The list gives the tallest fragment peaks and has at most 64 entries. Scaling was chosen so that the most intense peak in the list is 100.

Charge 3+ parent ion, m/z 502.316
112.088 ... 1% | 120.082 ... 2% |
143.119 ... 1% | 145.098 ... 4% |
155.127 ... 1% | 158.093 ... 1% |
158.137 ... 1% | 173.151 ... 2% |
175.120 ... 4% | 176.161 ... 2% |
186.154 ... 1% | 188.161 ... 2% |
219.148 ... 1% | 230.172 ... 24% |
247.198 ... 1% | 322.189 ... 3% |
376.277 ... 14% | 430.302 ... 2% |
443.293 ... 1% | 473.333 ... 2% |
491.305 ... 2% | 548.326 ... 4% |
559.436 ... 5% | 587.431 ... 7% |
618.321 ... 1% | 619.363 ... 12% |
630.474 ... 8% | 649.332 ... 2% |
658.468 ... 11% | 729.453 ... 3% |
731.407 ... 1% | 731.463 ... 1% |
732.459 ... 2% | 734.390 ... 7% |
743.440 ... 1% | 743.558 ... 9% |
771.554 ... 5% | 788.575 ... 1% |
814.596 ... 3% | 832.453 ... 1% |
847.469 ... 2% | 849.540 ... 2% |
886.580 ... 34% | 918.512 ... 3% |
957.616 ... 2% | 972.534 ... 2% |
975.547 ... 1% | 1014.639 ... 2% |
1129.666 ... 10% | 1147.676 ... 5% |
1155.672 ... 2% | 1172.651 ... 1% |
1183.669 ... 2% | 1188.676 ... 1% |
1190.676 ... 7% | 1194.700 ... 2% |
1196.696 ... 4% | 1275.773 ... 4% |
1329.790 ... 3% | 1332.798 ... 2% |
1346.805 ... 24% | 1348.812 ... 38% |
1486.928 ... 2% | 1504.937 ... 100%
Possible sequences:
* [TMT6plex]-K[TMT6plex]AIDAGDK[TMT6plex] (confident, 99%)
PTMs: a TMT 6/10/11-plex tag on the N-terminus, a TMT 6/10/11-plex tag on K1 and a TMT 6/10/11-plex tag on K8 | Chemical formula: C58[13C]12H120N13[15N]3O19 | Calculated monoisotopic mass: 1503.9229 Da | Intensity explained: 63% | Cleavages seen: 7 of 7 | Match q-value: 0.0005 | Source protein: Small ribosomal subunit protein bS20 (rpsT, Q0K781) | Protein positions: 37-44 | Species: Cupriavidus necator | Order taken from the database: none
Marked peaks: 230.17 (cleaved tag) | 376.28 (y1) | 491.31 (y2) | 548.33 (y3) | 559.44 (a1) | 587.43 (b1) | 619.36 (y4) | 630.47 (a2) | 658.47 (b2) | 734.39 (y5) | 743.56 (a3) | 771.55 (b3) | 847.47 (y6) | 886.58 (b4) | 918.51 (y7) | 957.62 (b5) | 1014.64 (b6) | 1129.67 (b7) | 1504.94 (parent)

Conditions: The biological material was derived from Cupriavidus necator H16. Sample details: strain: H16; material: cells. Digestion: trypsin. Which instrument? Q Exactive. Multiply charged fragments may be listed at their singly charged m/z, since the data were charge-deconvoluted.